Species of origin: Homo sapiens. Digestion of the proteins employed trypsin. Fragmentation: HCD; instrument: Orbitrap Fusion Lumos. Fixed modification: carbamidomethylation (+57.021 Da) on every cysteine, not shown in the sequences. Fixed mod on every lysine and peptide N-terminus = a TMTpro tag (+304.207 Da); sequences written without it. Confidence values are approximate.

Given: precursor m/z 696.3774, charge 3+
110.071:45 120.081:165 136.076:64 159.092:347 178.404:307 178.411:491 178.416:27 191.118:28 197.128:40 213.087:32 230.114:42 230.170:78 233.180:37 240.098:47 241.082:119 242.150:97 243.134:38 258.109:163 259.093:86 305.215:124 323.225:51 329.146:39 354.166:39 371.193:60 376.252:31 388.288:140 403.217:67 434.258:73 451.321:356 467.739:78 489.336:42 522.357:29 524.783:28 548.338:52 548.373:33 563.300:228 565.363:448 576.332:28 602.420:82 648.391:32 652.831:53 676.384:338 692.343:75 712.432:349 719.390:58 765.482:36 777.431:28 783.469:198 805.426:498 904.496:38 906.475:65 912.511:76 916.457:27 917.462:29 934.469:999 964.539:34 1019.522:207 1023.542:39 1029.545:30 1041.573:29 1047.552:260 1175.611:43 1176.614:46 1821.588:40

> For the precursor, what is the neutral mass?
2086.110 Da, which is the difference m/z − 1.00728 multiplied by 3.

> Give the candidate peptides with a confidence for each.
EELEELQEAFNK - 0.99

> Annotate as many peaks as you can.
120.081 immonium F | 230.114 QE-CO internal | 240.098 QE-H2O internal | 241.082 EE-H2O internal | 242.150 LQ internal | 243.134 EL internal | 258.109 QE internal | 259.093 EE internal | 305.215 whole tag | 329.146 QEA internal | 371.193 ELQ internal | 434.258 b_1 | 451.321 y_1 | 548.338 y_2-NH3 | 563.300 b_2 | 565.363 y_2 | 648.391 a_3 | 676.384 b_3 | 712.432 y_3 | 777.431 a_4 | 783.469 y_4 | 805.426 b_4 | 906.475 a_5 | 912.511 y_5 | 916.457 b_5-H2O | 917.462 b_5-H2O 13C | 934.469 b_5 | 1023.542 y_6-NH3 | 1029.545 b_6-H2O | 1047.552 b_6 | 1175.611 b_7 | 1176.614 b_7 13C